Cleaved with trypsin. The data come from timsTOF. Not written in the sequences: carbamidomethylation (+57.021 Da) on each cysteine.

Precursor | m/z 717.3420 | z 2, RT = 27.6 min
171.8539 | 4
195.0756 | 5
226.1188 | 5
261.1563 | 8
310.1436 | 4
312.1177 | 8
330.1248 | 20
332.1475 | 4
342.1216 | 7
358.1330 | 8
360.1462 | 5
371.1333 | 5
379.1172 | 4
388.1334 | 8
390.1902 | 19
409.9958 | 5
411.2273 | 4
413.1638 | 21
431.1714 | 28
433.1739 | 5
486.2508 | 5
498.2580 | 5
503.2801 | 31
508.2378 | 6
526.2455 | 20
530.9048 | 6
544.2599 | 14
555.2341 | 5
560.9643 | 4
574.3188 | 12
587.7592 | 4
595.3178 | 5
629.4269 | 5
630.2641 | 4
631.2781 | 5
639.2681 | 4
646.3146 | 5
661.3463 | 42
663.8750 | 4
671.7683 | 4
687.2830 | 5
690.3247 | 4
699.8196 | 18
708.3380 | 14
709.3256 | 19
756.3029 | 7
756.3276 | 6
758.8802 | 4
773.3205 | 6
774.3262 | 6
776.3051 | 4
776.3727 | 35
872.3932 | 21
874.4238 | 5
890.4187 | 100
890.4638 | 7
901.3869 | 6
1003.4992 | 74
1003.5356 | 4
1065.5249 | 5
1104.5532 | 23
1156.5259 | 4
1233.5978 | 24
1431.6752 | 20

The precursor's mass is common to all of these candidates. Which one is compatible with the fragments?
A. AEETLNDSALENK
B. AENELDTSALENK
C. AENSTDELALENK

A - AEETLNDSALENK. How many b and y ions match? 13 for A, 6 for B and 4 for C.

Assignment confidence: very strong, 99%
Fragment ions: y2 (261.1563), y4 (503.2801), y5 (574.3188), y6 (661.3463), y7 (776.3727), y8 (890.4187), y9 (1003.4992), y10 (1104.5532), y11 (1233.5978), b3 (330.1248), b4 (431.1714), b5 (544.2599), b7 (773.3205), y4-NH3 (486.2508), b3-H2O (312.1177), b4-H2O (413.1638), b5-H2O (526.2455), b7-NH3 (756.3029), parent-H2O++ (708.3380)